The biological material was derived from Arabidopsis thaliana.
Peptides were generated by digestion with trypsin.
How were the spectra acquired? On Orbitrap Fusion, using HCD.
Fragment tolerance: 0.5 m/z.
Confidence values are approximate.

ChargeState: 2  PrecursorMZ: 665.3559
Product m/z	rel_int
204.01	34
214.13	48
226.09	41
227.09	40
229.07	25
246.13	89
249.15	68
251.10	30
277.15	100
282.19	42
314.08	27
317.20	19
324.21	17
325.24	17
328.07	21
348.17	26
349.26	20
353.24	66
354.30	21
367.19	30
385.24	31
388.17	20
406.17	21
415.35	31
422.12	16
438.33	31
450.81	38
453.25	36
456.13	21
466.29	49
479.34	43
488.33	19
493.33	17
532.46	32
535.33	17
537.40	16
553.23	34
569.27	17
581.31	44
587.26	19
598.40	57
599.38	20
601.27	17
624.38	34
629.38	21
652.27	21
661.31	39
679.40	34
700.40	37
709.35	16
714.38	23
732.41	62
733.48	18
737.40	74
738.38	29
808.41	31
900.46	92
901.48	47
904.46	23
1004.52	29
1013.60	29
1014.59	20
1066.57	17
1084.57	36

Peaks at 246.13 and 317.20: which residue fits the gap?
The match is alanine (A): gap 71.07, residue mass 71.04.

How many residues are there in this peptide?
13 residues long.

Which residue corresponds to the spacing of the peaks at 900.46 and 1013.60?
That is a gap of 113.14, so it matches leucine or isoleucine (L/I) (residue mass 113.08).

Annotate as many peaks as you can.
- y2 +LN, 246.13
- y3 +A, 317.20
- y6 +PAL, 598.40
- b2 +LY, 277.15
- b3 +A, 348.17
- b6 +PES, 661.31
- b7 +A, 732.41
- b9 +PA, 900.46
- b10 +L, 1013.60
- b11 +A, 1084.57
- y2-NH3, 229.07
- b7-H2O, 714.38
- b11-H2O, 1066.57
- a2, 249.15
- y6 iso1, 599.38
- b7 iso1, 733.48
- b9 iso1, 901.48
- b10 iso1, 1014.59

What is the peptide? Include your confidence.
LYAPESAPALALN
ID confidence: near certain

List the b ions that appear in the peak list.
b2, b3, b6, b7, b9, b10 and b11.

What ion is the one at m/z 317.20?
Ion: y3. m/z: 317.20. Corresponds to the last 3 residues (ALN), charge 1+.

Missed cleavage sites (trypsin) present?
Missed sites: 0.

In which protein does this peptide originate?
Photosystem I reaction center subunit III, chloroplastic (PSAF, Q9SHE8), residues 98 to 110 (shared; other genes: 1).